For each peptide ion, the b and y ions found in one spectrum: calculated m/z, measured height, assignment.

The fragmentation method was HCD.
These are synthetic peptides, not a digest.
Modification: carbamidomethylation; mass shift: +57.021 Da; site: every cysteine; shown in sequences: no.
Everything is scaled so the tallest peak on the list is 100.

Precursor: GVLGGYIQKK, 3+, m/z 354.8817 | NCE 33
147.113 = 45 y1+
157.097 = 51 b2+
258.679 = 4 y4++
270.181 = 2 b3+
275.208 = 89 y2+
340.211 = 30 y5++
368.721 = 38 y6++
397.232 = 66 y7++
403.266 = 68 y3+
453.774 = 11 y8++
516.350 = 89 y4+
679.414 = 19 y5+
736.435 = 28 y6+
793.457 = 100 y7+

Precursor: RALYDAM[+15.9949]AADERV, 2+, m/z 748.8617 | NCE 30
274.187 = 10 y2+
403.230 = 100 y3+
619.320 = 30 b5+
690.322 = 10 b12++
878.404 = 12 y8+
1094.494 = 35 b10+
1223.536 = 2 b11+

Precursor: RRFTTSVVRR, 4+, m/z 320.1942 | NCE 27
157.108 = 17 b2++
175.119 = 100 y1+
215.648 = 9 y3++
265.182 = 8 y4++
281.166 = 11 b4++
308.698 = 78 y5++
331.690 = 11 b5++
359.222 = 86 y6++
368.553 = 54 b9+++
374.556 = 86 y9+++
375.206 = 86 b6++
409.746 = 54 y7++
424.741 = 44 b7++
460.278 = 10 b3+
474.275 = 13 b8++
483.280 = 44 y8++

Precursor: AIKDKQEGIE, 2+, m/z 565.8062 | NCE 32
148.060 = 57 y1+
185.128 = 23 b2+
261.145 = 14 y2+
428.250 = 12 b4+
435.738 = 17 b8++
473.746 = 76 y8++
492.280 = 28 b9++
684.404 = 14 b6+
703.362 = 19 y6+
813.446 = 11 b7+
818.389 = 48 y7+
870.468 = 30 b8+
946.484 = 100 y8+
983.552 = 22 b9+

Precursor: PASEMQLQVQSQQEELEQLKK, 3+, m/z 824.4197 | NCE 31
147.113 = 45 y1+
169.097 = 75 b2+
256.129 = 31 b3+
275.208 = 39 y2+
385.172 = 57 b4+
388.292 = 22 y3+
516.212 = 37 b5+
516.350 = 27 y4+
644.271 = 100 b6+
645.393 = 28 y5+
680.359 = 9 y11++
744.389 = 6 y12++
757.355 = 56 b7+
793.923 = 11 y13++
857.952 = 6 y14++
885.413 = 63 b8+
914.494 = 6 y15++
984.482 = 28 b9+
1016.562 = 40 y8+
1044.044 = 4 y17++
1112.541 = 8 b10+
1144.621 = 31 y9+
1152.081 = 6 y19++
1187.600 = 5 y20++
1272.679 = 10 y10+
1359.711 = 46 y11+
1487.770 = 22 y12+
1586.838 = 12 y13+
1714.897 = 5 y14+